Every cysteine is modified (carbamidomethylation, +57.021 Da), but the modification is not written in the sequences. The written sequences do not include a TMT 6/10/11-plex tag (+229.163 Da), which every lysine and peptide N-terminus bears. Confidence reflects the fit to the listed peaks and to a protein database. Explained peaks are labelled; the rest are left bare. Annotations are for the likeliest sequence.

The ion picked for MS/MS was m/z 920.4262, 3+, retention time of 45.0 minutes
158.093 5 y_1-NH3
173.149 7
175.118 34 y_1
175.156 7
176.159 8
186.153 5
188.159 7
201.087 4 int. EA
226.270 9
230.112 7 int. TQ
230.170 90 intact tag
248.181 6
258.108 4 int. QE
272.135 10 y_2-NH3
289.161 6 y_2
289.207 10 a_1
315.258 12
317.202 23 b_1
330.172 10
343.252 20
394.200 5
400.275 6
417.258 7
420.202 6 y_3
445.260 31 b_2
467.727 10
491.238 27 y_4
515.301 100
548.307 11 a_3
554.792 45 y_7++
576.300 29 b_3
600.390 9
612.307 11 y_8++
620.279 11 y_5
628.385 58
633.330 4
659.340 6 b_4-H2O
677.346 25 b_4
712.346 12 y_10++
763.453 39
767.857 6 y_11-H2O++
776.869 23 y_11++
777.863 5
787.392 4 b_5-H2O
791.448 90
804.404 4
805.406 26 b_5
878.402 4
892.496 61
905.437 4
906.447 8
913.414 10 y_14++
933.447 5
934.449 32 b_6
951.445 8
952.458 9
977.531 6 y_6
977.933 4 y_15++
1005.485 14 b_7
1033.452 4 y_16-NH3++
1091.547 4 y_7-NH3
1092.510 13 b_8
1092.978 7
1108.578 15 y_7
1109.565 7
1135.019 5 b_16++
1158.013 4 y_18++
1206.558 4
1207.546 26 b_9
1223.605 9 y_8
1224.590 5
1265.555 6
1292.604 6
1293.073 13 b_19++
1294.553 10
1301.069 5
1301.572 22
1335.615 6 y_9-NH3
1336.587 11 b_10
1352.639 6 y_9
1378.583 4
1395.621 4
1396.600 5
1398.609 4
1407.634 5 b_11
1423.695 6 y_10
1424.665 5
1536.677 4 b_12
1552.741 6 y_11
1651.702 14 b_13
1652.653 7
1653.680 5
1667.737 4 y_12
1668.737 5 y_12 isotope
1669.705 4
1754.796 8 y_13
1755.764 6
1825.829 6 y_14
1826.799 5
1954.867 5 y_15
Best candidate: SQMTQEASDEAEDMKEAMNR
ID confidence: 0.99
Other candidates: none
Molecular formula: C104[13C]8H185N29[15N]2O43S3
Calculated mass: 2758.2614 Da
Error: -1.7 ppm
Share of listed intensity explained: 52%
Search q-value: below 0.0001
Source protein: Ankycorbin (RAI14, Q9P0K7)
Protein positions: 617-636
Precursor neutral mass: 2758.257 Da

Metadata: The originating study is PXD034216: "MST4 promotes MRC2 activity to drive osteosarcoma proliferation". This sample is of Homo sapiens origin. Sample details: strain: SaOS-2; material: osteosarcoma cells; tmt mix: MST4 overexpression and empty vector control, three replicates each. The proteins were cleaved with trypsin. The peptide ions were fragmented by HCD; the mass spectrometer was Orbitrap Fusion.